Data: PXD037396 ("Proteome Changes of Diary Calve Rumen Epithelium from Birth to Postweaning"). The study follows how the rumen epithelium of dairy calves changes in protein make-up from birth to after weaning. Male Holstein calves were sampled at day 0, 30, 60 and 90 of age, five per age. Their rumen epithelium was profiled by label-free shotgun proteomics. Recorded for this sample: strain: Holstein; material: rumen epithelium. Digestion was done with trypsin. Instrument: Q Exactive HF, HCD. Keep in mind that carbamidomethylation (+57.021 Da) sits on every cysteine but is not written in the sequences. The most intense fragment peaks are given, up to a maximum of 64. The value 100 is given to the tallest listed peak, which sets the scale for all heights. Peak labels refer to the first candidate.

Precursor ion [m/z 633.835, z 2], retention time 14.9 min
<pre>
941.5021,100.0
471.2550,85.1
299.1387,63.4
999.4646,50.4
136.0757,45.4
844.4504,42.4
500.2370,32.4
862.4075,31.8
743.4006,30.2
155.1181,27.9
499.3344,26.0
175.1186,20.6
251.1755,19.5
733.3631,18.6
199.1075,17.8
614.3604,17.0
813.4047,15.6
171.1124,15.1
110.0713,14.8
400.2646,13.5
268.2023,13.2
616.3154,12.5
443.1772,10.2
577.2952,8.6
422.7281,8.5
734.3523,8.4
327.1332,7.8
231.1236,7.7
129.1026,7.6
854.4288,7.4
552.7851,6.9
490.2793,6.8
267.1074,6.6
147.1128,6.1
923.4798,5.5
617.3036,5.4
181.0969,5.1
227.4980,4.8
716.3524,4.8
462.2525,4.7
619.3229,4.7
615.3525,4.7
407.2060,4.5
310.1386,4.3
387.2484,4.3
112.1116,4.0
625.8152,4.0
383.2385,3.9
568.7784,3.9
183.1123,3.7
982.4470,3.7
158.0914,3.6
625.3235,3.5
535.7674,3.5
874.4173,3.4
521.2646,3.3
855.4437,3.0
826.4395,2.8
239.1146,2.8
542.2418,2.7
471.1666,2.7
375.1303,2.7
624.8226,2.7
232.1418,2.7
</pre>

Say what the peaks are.
175.1186: y1 +R, 490.2793: y4 +MAL, 619.3229: y5 +E, 733.3631: y6 +N, 862.4075: y7 +E, 158.0914: y1-NH3, 568.7784: y9-NH3 2+, 624.8226: prec-H2O 2+, 136.0757: Imm-Y, 625.3235: prec-H2O 2+ isotope

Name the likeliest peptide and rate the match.
#1 LKYENEMALR (strong)

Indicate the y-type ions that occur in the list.
y1, y4, y5, y6 and y7.

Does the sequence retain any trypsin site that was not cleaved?
The count is 1, after K2.